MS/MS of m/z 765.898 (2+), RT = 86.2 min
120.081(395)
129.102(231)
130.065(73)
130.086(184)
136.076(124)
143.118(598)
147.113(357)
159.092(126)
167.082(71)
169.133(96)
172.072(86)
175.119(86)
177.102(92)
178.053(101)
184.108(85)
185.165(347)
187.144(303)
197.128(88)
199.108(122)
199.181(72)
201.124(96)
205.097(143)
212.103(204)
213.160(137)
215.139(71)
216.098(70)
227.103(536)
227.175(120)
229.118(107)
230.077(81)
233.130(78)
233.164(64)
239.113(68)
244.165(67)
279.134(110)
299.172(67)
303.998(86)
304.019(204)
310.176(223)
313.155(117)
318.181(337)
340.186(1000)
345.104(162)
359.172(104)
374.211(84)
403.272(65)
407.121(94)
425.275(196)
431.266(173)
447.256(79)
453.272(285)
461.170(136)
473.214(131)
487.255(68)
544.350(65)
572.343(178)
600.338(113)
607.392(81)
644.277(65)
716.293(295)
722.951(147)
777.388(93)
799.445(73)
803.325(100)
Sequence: GFLLLLASPSAC(+47.98)YK
How sure: 0.90
Modified residues: trioxidation on C12; Molecular formula: C70H111N15O21S; Calculated monoisotopic mass: 1529.7800 Da; Explained intensity: 29%; Bonds covered: 9 of 13; Protein match: Inactive protein-arginine deiminase type-6 (PADI6, Q6TGC4); Protein positions: 499-512; Protein's organism: Homo sapiens; Precursor neutral mass: 1529.781 Da; Order not fixed by the main ion series: G1-F2, L6-A7, P9-A11
Marked peaks: 120.081 -> imm(F), 147.113 -> y_1, 318.181 -> b_3, 716.293 -> y_6, 129.102 -> y_1-H2O, 310.176 -> y_2, 130.086 -> y_1-NH3, 431.266 -> b_4, 205.097 -> b_2, 461.170 -> y_3, 136.076 -> imm(Y), 803.325 -> y_7, 407.121 -> int(PSAC(+47.98)), 177.102 -> a_2, 544.350 -> b_5, 403.272 -> a_4

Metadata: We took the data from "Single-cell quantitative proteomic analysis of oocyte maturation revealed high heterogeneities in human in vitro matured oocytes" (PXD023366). Organism(s): Homo sapiens. The protein sample was treated with trypsin for digestion. Measured on Q Exactive HF (HCD).